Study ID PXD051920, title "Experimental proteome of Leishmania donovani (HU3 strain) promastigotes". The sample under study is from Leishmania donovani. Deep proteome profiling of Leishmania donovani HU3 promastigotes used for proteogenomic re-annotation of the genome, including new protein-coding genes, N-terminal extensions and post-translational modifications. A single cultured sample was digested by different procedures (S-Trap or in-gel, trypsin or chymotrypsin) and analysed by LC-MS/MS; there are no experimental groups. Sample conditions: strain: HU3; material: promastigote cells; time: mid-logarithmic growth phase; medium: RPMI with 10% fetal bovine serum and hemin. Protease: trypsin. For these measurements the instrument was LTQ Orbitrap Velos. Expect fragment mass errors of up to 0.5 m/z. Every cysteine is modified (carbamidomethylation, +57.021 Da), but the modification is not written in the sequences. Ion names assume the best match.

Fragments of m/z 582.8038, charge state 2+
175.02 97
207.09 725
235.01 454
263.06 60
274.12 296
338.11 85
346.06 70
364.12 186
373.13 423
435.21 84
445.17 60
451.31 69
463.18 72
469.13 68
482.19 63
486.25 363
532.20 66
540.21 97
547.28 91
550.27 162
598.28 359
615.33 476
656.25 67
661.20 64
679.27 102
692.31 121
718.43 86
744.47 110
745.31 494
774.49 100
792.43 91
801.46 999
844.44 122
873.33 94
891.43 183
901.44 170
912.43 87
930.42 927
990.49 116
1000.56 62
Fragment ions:
175.02: y1 +R
274.12: y2 +V
373.13: y3 +V
486.25: y4 +L
615.33: y5 +E
744.47: y6 +E
801.46: y7 +G
930.42: y8 +E
235.01: b2 +SF
364.12: b3 +E
550.27: b5 +GE
679.27: b6 +E
792.43: b7 +L
891.43: b8 +V
990.49: b9 +V
912.43: y8-H2O
346.06: b3-H2O
532.20: b5-H2O
661.20: b6-H2O
873.33: b8-H2O
207.09: a2
Proposed peptide: SFEGEELVVR
P(correct): 0.99
Modifications: none | Precursor error: +9.3 ppm | Explained intensity: 72% | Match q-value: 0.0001 | Order not shown by the fragments: S1-F2